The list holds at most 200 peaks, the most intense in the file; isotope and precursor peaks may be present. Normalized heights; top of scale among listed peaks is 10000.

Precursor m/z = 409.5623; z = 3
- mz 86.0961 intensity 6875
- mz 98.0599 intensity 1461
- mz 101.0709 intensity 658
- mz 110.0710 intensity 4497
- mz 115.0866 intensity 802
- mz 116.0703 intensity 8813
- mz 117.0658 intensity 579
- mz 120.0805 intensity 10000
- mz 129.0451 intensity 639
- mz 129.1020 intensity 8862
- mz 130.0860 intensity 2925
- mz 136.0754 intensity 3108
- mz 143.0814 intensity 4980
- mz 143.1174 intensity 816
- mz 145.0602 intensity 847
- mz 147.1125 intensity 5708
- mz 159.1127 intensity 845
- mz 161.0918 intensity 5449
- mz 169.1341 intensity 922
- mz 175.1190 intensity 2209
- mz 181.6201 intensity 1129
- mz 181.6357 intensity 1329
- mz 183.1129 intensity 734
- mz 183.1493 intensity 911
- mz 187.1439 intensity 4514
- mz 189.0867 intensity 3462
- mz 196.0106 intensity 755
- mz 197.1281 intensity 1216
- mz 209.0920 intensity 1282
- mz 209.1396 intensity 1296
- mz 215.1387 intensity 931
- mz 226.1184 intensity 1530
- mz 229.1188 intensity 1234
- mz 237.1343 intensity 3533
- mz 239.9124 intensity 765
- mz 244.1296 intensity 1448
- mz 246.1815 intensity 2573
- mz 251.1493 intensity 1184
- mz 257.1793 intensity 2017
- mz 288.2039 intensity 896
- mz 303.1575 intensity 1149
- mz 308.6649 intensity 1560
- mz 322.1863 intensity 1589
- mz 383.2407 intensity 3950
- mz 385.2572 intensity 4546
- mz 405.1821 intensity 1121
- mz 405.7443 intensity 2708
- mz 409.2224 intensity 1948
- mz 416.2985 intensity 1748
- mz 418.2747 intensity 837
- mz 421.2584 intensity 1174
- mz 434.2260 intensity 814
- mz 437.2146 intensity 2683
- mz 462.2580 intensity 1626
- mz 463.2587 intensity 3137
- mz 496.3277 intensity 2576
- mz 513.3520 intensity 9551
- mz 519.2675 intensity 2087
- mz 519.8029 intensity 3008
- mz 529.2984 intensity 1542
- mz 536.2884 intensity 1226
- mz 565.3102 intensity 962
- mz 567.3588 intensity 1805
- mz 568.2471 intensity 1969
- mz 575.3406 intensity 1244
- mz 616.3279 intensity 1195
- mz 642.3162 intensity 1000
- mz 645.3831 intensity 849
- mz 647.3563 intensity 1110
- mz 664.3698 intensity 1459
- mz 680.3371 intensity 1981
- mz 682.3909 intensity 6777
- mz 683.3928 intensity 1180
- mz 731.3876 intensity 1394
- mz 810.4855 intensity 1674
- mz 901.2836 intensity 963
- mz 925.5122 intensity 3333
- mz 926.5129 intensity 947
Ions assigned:
86.0961 immonium L/I
110.0710 immonium H
129.1020 y1-H2O
130.0860 y1-NH3
147.1125 y1
161.0918 a2
189.0867 b2
246.1815 y2
322.1863 internal ALH
383.2407 y3
405.7443 y7 2+
421.2584 internal ALHV
437.2146 internal DALH
463.2587 y8 2+
496.3277 y4
519.8029 y9 2+
567.3588 y5
642.3162 b6-H2O
664.3698 y6-H2O
682.3909 y6
683.3928 y6 iso1
810.4855 y7
925.5122 y8
926.5129 y8 iso1
Potential peptides:
1. STIDKDALHVK (near certain, 99%)
Modifications: none | Elemental formula: C53H91N15O18 | Monoisotopic mass: 1225.6667 Da | Mass error: -1.3 ppm | Matched intensity: 43% | Bonds covered: 9 of 10 | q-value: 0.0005 | Precursor neutral mass: 1225.665 Da | Peptide ends: one end was not made by the enzyme | Order taken from the database: S1-T2

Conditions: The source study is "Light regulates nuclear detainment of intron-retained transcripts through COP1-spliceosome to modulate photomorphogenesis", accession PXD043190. The sample was sourced from Arabidopsis thaliana. The sample: genotype: DCS1 overexpression (YFP tag); treatment: immunoprecipitation bait DCS1 (YFP tag). Protein digestion was performed with trypsin. The mass spectrometer used was Orbitrap Fusion, with HCD as the fragmentation method.